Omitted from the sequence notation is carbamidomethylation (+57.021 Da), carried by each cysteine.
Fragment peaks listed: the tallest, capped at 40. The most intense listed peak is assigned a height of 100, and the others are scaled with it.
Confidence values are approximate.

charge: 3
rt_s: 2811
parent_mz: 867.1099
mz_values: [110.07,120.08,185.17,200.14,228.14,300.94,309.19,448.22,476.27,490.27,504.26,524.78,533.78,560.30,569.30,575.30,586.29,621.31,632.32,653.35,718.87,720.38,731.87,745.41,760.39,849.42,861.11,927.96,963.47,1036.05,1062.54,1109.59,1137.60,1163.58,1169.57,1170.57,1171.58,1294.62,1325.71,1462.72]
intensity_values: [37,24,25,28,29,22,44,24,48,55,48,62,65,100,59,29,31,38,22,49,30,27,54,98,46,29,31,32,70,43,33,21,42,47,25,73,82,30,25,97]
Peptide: (-17.03)-QAAIHAGIPHSAPAMTVNEVCGSGLK
Posterior probability: 0.99
Elemental formula: C111H179N33O35S2
Backbone bonds with an ion: 15 of 25
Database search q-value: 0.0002
Observed mass: 2598.308 Da
Ions assigned: 110.07: imm. H | 476.27: a5 | 490.27: b10^2 | 504.26: b5 | 524.78: b11-H2O^2 | 533.78: b11^2 | 560.30: b12-H2O^2 | 569.30: b12^2 | 575.30: b6 | 621.31: y6 | 632.32: b7 | 653.35: b14^2 | 718.87: b15^2 | 720.38: y7 | 731.87: y14^2 | 745.41: b8 | 760.39: b16-H2O^2 | 849.42: y8 | 861.11: prec-H2O^3 | 927.96: y18^2 | 963.47: y9 | 1062.54: y10 | 1109.59: a12 | 1137.60: b12 | 1163.58: y11 | 1170.57: b24^2 | 1294.62: y12 | 1462.72: y14

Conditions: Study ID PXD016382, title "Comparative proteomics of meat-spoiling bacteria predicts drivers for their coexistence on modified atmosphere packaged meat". The proteins had been digested by trypsin. Precursors were fragmented using HCD; instrument: Q Exactive HF-X.